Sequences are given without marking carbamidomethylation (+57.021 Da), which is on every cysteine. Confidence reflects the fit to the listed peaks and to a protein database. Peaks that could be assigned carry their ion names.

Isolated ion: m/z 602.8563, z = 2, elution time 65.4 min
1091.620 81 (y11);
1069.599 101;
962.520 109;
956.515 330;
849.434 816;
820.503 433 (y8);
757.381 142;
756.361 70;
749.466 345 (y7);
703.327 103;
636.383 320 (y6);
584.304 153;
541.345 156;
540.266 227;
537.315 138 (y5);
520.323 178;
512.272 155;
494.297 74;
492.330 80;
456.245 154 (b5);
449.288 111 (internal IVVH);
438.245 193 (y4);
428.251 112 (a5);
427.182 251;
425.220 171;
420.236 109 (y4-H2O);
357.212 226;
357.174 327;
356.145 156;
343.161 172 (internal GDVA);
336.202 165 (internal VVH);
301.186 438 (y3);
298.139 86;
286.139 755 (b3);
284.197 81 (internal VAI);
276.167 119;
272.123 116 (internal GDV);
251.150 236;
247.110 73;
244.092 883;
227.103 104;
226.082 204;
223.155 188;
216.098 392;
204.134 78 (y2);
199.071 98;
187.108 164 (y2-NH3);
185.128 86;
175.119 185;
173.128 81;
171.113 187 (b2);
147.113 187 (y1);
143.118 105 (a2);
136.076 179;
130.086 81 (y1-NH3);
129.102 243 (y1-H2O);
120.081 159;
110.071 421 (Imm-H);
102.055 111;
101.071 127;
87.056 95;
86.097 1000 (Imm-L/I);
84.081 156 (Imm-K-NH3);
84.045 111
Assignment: LGDVAIVVHPGK [0.99]
Modified residues: none
Calculated mass: 1203.6976 Da
Precursor error: +0.4 ppm
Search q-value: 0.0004
Organism: Mus musculus
Termini: one end was not made by the enzyme
Stretches of unproven order: none

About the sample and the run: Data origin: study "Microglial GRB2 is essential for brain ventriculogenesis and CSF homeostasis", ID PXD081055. Taxon: Mus musculus. The sample: material: whole brain; genotype: wild type (Grb2 fl/fl control). The proteins were cleaved with trypsin. Data were collected with HCD fragmentation on Q Exactive Plus.